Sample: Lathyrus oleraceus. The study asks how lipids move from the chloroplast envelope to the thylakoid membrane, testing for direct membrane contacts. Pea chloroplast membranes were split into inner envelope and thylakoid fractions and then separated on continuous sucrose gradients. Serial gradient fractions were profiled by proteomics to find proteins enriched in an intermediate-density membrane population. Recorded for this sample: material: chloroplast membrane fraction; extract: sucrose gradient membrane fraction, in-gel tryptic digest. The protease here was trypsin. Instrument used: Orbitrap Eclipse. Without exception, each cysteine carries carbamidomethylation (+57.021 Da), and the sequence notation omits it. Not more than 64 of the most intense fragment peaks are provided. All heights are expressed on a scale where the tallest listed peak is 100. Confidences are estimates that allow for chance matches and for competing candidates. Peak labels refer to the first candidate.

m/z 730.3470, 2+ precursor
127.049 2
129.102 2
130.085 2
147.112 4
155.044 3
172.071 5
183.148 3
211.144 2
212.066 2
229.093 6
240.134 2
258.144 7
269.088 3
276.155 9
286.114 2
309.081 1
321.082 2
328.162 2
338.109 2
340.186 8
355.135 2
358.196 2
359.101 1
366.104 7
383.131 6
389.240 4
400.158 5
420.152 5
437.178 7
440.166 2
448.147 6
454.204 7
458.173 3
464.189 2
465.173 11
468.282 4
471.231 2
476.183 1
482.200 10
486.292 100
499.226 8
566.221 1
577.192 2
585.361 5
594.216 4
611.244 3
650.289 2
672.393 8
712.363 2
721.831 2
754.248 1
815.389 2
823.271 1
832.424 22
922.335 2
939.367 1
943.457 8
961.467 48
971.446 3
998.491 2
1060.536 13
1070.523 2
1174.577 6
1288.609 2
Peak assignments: 147.11: y1 +K | 276.16: y2 +E | 389.24: y3 +L | 486.29: y4 +P | 585.36: y5 +V | 672.39: y6 +S | 832.42: y7 +C | 961.47: y8 +E | 1060.54: y9 +V | 1174.58: y10 +N | 1288.61: y11 +N | 172.07: b2 +GN | 286.11: b3 +N | 400.16: b4 +N | 499.23: b5 +V | 129.10: y1-H2O | 130.09: y1-NH3 | 258.14: y2-H2O | 468.28: y4-H2O | 815.39: y7-NH3 | 943.46: y8-H2O | 155.04: b2-NH3 | 269.09: b3-NH3 | 383.13: b4-NH3 | 482.20: b5-NH3 | 611.24: b6-NH3 | 471.23: a5 | 721.83: precursor-NH3 2+ | 183.15: int(PL-CO) | 211.14: int(PL) | 229.09: int(NN) | 328.16: int(NNV) | 340.19: int(PLE) | 476.18: int(VECS)
Likeliest peptide: GNNNVECSVPLEK, 99%
Calculated mass: 1458.6773 Da
Error: +1.5 ppm
Intensity explained: 78%
Source protein: Magnesium transporter (KIW84_057140, A0A9D4X523)
Protein positions: 321-333
Organism: Pisum sativum
Precursor neutral mass: 1458.679 Da
Order taken from the database: G1-N2